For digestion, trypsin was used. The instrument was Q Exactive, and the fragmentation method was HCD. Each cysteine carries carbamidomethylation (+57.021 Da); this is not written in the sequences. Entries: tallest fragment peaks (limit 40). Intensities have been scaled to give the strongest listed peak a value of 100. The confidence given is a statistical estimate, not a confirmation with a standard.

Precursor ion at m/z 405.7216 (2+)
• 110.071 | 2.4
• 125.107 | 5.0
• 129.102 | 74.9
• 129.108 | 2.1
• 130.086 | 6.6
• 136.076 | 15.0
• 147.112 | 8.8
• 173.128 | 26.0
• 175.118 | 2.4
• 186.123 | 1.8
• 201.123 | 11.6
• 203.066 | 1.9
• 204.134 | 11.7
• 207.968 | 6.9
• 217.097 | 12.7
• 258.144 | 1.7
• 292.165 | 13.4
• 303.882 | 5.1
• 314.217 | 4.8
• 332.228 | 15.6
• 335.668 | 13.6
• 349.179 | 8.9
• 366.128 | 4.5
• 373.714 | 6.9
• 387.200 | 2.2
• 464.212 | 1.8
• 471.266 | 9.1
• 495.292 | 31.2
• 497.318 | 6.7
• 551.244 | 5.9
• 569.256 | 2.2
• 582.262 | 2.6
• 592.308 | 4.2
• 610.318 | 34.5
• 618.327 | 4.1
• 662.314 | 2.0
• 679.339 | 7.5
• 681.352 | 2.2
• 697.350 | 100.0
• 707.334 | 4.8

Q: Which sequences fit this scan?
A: LSDYKGK
Conf.: 0.99
Lower-ranked matches: none

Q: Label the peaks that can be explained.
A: 129.10 -> y1-H2O, 130.09 -> y1-NH3, 136.08 -> imm Y, 147.11 -> y1, 173.13 -> a2, 186.12 -> y2-H2O, 201.12 -> b2, 203.07 -> internal-SD, 204.13 -> y2, 292.17 -> internal-YK, 314.22 -> y3-H2O, 332.23 -> y3, 349.18 -> y6(2+), 366.13 -> internal-SDY, 464.21 -> internal-DYKG, 495.29 -> y4, 592.31 -> y5-H2O, 610.32 -> y5, 679.34 -> y6-H2O, 697.35 -> y6

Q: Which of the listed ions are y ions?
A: y1, y2, y3, y4, y5 and y6.

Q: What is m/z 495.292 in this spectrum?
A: The peak at m/z 495.292 belongs to y4, i.e. the last 4 residues (YKGK), charge 1+.

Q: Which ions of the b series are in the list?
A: b2.

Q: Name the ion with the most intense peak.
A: It is y6 at m/z 697.350: the last 6 residues (SDYKGK), charge 1+.